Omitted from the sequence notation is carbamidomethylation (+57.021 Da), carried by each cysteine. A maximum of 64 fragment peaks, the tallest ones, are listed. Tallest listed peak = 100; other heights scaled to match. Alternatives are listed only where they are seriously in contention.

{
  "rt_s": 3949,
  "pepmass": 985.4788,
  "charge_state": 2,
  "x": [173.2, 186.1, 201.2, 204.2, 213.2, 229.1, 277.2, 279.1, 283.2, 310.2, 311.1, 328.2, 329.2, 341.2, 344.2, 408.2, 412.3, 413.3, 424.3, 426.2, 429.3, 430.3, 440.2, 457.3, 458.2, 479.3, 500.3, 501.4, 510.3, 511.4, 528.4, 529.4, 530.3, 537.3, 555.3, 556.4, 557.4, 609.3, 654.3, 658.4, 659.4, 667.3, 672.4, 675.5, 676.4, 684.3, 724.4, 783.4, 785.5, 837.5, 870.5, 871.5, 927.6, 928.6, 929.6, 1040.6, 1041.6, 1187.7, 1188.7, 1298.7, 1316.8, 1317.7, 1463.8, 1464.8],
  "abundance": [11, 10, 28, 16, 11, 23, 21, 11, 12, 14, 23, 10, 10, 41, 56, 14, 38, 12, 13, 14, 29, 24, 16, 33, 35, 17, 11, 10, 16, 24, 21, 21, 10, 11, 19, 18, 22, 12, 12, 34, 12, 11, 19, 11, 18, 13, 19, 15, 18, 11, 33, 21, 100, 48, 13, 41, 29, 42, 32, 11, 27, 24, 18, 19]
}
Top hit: VEDYFEFLGPDFVAHGK (confidence 0.90)
PTMs: none
Calculated mass: 1968.9258 Da
Error: +8.8 ppm
Matched intensity: 55%
Cleavages seen: 13 of 16
From protein: Letm1 RBD domain-containing protein (Tb10.70.7760, Q38CI8)
Taxon: Trypanosoma brucei
Neutral mass: 1968.943 Da
Explained peaks: 186.1 y2-H2O; 201.2 a2; 204.2 y2; 229.1 b2; 341.2 y3; 344.2 b3; 412.3 y4; 413.3 y4 isotope; 479.3 a4; 511.4 y5; 654.3 b5; 658.4 y6; 659.4 y6 isotope; 783.4 b6; 870.5 y8; 927.6 y9; 928.6 y9 isotope; 1040.6 y10; 1041.6 y10 isotope; 1187.7 y11; 1188.7 y11 isotope; 1298.7 y12-H2O; 1316.8 y12; 1317.7 y12 isotope; 1463.8 y13; 1464.8 y13 isotope

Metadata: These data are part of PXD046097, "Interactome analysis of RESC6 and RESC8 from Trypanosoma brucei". The sample is from Trypanosoma brucei. The sample: strain: procyclic form 29-13; material: mitochondrial extract; extract: streptavidin pulldown of biotinylated proteins; genotype: RESC6-TurboID, RESC14 RNAi. Proteins were cut into peptides with trypsin. The fragmentation method was HCD, and the measurements were made on Orbitrap Fusion Lumos. Fragment m/z values are accurate only to about 0.5.